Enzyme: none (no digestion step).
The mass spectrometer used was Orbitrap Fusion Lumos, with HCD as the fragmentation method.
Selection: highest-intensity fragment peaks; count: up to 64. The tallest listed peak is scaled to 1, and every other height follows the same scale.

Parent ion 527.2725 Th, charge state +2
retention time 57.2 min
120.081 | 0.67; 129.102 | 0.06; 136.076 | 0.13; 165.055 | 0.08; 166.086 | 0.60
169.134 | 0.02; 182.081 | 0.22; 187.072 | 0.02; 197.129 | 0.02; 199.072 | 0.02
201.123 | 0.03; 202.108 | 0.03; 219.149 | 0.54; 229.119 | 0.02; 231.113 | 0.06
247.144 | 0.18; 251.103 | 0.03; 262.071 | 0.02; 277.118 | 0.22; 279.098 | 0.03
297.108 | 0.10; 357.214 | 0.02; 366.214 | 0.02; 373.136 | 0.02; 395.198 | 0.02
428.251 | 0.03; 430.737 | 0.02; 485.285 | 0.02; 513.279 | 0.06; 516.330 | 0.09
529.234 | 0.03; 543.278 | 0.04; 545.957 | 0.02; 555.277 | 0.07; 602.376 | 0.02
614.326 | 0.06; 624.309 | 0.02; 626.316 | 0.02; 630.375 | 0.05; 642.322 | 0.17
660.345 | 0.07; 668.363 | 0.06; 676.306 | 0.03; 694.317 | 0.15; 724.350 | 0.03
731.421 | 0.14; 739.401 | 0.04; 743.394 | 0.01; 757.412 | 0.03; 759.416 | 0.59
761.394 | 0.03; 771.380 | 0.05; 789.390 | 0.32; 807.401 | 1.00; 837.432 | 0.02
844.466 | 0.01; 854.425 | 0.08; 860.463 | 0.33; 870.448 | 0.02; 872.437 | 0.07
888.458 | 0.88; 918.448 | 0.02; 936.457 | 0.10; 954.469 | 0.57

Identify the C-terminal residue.
That is phenylalanine (F).

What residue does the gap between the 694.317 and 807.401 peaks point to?
The residue mass of leucine or isoleucine (L/I) is 113.084, which matches the gap of 113.084.

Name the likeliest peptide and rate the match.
{"VFIRGGEEF": 0.99}

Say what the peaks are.
120.08 → immonium F
166.09 → y1
187.07 → int. GE
219.15 → a2
247.14 → b2
277.12 → y2-H2O
373.14 → int. GGEE
395.20 → y7-H2O 2+
516.33 → b4
602.38 → a6
630.38 → b6
676.31 → y6-H2O
694.32 → y6
731.42 → a7
759.42 → b7
789.39 → y7-H2O
807.40 → y7
860.46 → a8
870.45 → b8-H2O
888.46 → b8
936.46 → y8-H2O
954.47 → y8

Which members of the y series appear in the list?
y1, y6, y7 and y8.